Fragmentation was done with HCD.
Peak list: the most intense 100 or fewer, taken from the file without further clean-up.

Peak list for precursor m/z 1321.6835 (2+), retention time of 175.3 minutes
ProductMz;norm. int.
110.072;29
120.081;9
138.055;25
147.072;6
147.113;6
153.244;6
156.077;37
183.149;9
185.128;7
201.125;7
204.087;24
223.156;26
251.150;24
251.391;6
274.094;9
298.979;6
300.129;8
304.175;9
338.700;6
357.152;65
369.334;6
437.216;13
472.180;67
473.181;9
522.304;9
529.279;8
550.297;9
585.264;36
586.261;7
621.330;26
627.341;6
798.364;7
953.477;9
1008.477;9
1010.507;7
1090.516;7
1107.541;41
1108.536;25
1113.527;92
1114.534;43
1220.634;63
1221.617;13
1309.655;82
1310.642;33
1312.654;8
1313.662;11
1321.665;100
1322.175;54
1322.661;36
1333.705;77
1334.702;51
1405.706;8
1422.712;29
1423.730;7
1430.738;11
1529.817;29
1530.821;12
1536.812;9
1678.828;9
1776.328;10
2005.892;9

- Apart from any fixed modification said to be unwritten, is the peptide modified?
  Yes - deamidation on N22.

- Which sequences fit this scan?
  HIADLAGNSEVILPVPAFNVIN[Deamidated]GGSH
Confidence: firm

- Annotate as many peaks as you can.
  156.08 y1, 300.13 y3, 357.15 y4, 472.18 y5, 585.26 y6, 798.36 y8, 1113.53 y11, 1309.66 y13, 1422.71 y14, 251.15 b2, 437.22 b4, 550.30 b5, 621.33 b6, 1008.48 b10, 1107.54 b11, 1220.63 b12, 1333.71 b13, 1430.74 b14, 1529.82 b15, 1405.71 y14-NH3, 304.18 b3-H2O, 1090.52 b11-NH3, 223.16 a2, 522.30 a5, 1312.65 precursor-H2O(2+), 185.13 internal-IA, 529.28 internal-PAFNV, 110.07 Imm-H, 120.08 Imm-F, 473.18 y5 M+1, 1108.54 b11 M+1, 1114.53 y11 M+1, 1334.70 b13 M+1, 1530.82 b15 M+1